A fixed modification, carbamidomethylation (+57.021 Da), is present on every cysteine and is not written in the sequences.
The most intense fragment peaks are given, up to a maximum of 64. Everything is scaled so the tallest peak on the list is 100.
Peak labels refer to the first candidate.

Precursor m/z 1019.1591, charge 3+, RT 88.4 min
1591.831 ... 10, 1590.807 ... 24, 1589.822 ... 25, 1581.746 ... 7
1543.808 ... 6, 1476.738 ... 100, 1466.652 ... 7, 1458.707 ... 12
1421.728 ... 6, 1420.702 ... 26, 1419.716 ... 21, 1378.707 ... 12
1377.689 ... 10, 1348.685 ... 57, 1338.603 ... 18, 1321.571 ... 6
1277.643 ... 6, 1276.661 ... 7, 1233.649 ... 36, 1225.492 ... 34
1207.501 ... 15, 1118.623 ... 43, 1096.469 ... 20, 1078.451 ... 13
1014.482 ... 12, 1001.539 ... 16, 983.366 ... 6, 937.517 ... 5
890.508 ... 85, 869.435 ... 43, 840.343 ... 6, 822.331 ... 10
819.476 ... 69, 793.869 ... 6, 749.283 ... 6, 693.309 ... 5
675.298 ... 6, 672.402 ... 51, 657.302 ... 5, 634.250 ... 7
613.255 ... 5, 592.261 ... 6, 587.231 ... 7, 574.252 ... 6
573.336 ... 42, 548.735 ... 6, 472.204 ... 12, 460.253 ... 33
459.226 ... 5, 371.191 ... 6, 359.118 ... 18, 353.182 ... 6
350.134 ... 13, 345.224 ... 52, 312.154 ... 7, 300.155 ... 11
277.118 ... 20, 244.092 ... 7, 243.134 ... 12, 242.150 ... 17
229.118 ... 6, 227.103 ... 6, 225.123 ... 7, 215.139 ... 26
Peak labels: 1476.74 -> y14 | 890.51 -> y8 | 819.48 -> y7 | 1348.69 -> y12 | 345.22 -> y3 | 672.40 -> y6 | 1118.62 -> y10 | 573.34 -> y5 | 1233.65 -> y11 | 1225.49 -> b10 | 460.25 -> y4 | 215.14 -> a2 | 1589.82 -> y15 | 1419.72 -> y13 | 1096.47 -> b9 | 359.12 -> internal-GADD | 1338.60 -> b11 | 242.15 -> internal-LQ | 1001.54 -> y9-H2O | 1207.50 -> b10-H2O | 1078.45 -> b9-H2O | 350.13 -> internal-SFD | 1458.71 -> y14-H2O | 243.13 -> b2 | 300.16 -> internal-VEA | 822.33 -> b7-H2O | 225.12 -> b2-H2O | 244.09 -> internal-GAD | 312.15 -> b3-H2O | 1466.65 -> b12 | 229.12 -> internal-VE | 840.34 -> b7 | 371.19 -> internal-QEL | 675.30 -> b6-H2O | 1321.57 -> b11-NH3 | 592.26 -> b5 | 574.25 -> b5-H2O | 353.18 -> internal-QEL-H2O | 693.31 -> b6 | 459.23 -> b4-H2O
Ranking:
#1 EISFDTM(ox)QQELQIGADDVEAFVIDAVR | 99%
Modified residues: oxidation on M7; Cleavages seen: 19 of 26; Species: Homo sapiens; Measured neutral mass: 3054.455 Da

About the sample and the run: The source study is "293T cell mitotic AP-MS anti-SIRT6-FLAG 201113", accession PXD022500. The sample was taken from Homo sapiens. Conditions of this sample: strain: HEK293T; material: cells; treatment: paclitaxel (mitotic arrest); time: mitosis; medium: DMEM with 10% fetal bovine serum; extract: anti-FLAG immunoprecipitation, in-gel digest. The peptides result from digestion with trypsin. Instrument: Q Exactive HF (fragmentation by HCD).